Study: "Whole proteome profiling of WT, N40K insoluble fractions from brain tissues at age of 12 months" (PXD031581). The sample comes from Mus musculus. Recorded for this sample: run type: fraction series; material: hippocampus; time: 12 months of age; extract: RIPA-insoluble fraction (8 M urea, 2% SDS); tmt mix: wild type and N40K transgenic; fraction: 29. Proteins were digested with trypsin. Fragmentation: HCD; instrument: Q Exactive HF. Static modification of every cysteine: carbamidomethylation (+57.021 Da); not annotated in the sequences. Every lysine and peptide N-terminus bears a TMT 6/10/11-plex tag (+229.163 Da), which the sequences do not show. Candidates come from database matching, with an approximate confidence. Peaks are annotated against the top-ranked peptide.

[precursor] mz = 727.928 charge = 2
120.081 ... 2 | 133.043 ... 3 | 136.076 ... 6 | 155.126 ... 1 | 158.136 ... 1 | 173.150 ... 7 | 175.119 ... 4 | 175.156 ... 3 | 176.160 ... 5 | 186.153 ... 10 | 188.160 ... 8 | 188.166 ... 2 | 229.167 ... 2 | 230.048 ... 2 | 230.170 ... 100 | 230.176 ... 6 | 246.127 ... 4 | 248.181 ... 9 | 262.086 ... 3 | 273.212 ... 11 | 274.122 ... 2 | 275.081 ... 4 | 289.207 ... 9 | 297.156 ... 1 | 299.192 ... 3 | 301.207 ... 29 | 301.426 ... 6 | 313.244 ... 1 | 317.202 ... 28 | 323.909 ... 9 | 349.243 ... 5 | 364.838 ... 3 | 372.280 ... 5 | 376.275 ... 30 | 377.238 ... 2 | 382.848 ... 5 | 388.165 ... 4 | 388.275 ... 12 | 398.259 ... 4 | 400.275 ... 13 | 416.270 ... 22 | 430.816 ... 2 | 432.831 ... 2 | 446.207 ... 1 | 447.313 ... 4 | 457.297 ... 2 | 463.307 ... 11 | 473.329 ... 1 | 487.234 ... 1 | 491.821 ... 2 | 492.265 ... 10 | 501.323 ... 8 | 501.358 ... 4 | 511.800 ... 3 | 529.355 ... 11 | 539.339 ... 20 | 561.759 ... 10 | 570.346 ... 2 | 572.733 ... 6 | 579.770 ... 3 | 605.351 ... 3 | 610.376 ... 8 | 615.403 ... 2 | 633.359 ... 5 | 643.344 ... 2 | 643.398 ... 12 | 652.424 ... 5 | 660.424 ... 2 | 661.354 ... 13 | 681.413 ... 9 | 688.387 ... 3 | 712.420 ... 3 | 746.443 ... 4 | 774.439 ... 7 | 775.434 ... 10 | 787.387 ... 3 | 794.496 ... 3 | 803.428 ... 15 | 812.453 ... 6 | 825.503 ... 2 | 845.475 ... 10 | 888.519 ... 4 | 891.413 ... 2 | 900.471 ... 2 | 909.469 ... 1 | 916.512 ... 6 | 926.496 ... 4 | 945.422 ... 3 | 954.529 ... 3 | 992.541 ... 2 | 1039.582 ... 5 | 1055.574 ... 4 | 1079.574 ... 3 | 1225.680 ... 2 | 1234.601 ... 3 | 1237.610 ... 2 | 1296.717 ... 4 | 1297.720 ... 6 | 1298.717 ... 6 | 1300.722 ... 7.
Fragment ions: [(376.275, "y1+ +K"), (463.307, "y2+ +S"), (610.376, "y3+ +F"), (681.413, "y4+ +A"), (794.496, "y5+ +I"), (954.529, "y6+ +C"), (1055.574, "y7+ +T"), (301.207, "b1+ +A"), (400.275, "b2+ +V"), (501.323, "b3+ +T"), (661.354, "b4+ +C"), (774.439, "b5+ +I"), (845.475, "b6+ +A"), (992.541, "b7+ +F"), (1079.574, "b8+ +S"), (643.344, "b4-H2O+"), (273.212, "a1+"), (372.280, "a2+"), (473.329, "a3+"), (633.359, "a4+"), (746.443, "a5+"), (446.207, "int TCIA"), (120.081, "imm F"), (133.043, "imm C(cam)"), (230.170, "intact tag")]
Rank 1: AVTCIAFSK, probability 99%
Calculated mass: 1453.8369 Da; Protein match: Echinoderm microtubule-associated protein-like 1 (Eml1, Q05BC3); Organism: Mus musculus; Order taken from the database: none